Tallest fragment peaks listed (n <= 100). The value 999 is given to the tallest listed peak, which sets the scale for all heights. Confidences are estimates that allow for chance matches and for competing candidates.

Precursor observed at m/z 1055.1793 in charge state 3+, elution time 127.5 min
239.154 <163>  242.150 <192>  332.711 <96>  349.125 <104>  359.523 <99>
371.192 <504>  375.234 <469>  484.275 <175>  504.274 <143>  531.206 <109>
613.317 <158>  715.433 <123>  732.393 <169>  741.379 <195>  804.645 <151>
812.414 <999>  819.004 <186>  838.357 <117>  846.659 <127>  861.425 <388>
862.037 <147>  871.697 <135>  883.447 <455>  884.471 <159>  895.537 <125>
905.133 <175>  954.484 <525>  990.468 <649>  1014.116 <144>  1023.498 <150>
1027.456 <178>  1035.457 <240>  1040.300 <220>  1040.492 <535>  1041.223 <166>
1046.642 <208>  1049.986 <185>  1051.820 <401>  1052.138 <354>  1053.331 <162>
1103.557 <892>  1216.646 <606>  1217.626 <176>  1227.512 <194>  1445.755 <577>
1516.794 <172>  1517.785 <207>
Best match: [+57.0215]-IAELEQAAASQDEAYATQILEEEVESLR
Match confidence: medium
Neutral mass: 3162.516 Da
Labelled peaks:
- b7, 812.414
- y9, 1103.557
- y8, 990.468
- y10, 1216.646
- y12, 1445.755
- b9, 954.484
- b3, 371.192
- y3, 375.234
- b8, 883.447
- y7, 861.425
- y13 13C, 1517.785
- b6, 741.379
- b2, 242.150
- b4, 484.275
- y13, 1516.794
- y6, 732.393
- b5, 613.317
- b10-H2O, 1023.498
- y4, 504.274

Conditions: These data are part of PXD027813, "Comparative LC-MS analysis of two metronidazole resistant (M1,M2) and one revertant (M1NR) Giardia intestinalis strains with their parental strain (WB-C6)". The sample was taken from Giardia lamblia ATCC 50803. Experimental condition: material: trophozoite cells; medium: TYI-S-33; strain: WB-C6; genotype: parental, metronidazole sensitive. Digestion enzyme: trypsin. Mass spectrometer Q Exactive Plus, fragmentation HCD.